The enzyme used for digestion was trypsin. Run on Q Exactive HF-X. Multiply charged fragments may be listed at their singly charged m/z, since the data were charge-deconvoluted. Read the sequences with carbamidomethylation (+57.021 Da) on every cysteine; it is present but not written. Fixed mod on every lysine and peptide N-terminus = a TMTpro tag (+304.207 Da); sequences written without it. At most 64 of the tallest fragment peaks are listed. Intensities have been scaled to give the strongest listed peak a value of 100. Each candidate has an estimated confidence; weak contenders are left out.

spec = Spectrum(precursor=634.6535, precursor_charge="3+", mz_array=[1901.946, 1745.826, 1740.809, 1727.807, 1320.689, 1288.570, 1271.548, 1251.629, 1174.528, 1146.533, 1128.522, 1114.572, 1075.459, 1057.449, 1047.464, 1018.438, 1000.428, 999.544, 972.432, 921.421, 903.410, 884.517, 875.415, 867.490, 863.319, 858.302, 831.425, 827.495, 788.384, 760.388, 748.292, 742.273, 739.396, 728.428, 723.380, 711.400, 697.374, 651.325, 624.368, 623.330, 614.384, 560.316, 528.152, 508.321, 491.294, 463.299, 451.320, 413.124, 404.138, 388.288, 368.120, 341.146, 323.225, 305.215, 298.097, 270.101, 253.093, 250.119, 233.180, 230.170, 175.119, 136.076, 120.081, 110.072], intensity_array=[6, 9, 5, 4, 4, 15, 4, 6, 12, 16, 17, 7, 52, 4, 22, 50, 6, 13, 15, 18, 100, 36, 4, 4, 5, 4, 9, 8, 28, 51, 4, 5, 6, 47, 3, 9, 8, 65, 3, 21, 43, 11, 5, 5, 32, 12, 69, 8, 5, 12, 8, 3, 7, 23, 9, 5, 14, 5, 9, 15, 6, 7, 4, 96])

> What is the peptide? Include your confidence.
WCHDN(+0.98)GVNYK
Probability correct: 99%

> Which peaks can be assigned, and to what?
{"y1+": 451.32, "y2+": 614.38, "y3+": 728.43, "y4+": 827.50, "y5+": 884.52, "y6+": 999.54, "y7+": 1114.57, "y8+": 1251.63, "b1+": 491.29, "b2+": 651.33, "b3+": 788.38, "b4+": 903.41, "b5+": 1018.44, "b6+": 1075.46, "b7+": 1174.53, "b8+": 1288.57, "y3-NH3+": 711.40, "y5-NH3+": 867.49, "b5-H2O+": 1000.43, "b6-H2O+": 1057.45, "b8-NH3+": 1271.55, "a1+": 463.30, "a2+": 623.33, "a3+": 760.39, "a4+": 875.42, "a6+": 1047.46, "a7+": 1146.53, "prec+": 1901.95, "int. HD": 253.09, "int. CH-CO": 270.10, "int. CH": 298.10, "int. HDN(+0.98)": 368.12, "int. CHD": 413.12, "int. CHDN(+0.98)": 528.15, "immonium H": 110.07, "immonium Y": 136.08, "cleaved tag": 305.22}

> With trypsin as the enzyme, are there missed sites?
The peptide contains none.